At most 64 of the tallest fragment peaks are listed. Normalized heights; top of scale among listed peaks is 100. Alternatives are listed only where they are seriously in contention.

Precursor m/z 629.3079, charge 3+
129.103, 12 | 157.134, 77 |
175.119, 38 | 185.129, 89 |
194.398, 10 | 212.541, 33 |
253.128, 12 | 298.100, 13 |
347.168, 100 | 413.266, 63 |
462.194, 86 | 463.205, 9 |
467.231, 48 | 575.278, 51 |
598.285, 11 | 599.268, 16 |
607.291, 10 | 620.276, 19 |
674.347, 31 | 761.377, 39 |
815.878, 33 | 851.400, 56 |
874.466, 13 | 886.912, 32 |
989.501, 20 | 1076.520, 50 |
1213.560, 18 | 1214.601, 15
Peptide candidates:
  LAASGLC[+57.0215]HSDLSVIN[+0.9840]GDR	99%
Modified residues: carbamidomethylation on C7 and deamidation on N15
Chemical formula: C77H128N24O29S
Monoisotopic mass: 1884.9000 Da
Error: +1.0 ppm
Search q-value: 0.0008
From protein: Alcohol dehydrogenase, zinc-containing (BruAb2_0800, Q577J1)
Taxon: Brucella abortus
Neutral mass: 1884.902 Da
Residues whose order the peaks leave open: S4-C7, G16-D17
Fragment assignments: [(157.13, "a2"), (175.12, "y1"), (185.13, "b2"), (347.17, "y3"), (462.19, "y4"), (575.28, "y5"), (598.29, "y11-H2O(2+)"), (607.29, "y11(2+)"), (674.35, "y6"), (761.38, "y7"), (815.88, "y15(2+)"), (851.40, "y16(2+)"), (874.47, "y8"), (886.91, "y17(2+)"), (989.50, "y9"), (1076.52, "y10")]

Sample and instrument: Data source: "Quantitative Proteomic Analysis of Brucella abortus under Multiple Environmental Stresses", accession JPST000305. Sample organism: Brucella abortus. The sample: strain: 104-M; material: cells. Protease used: trypsin. Run on Q Exactive.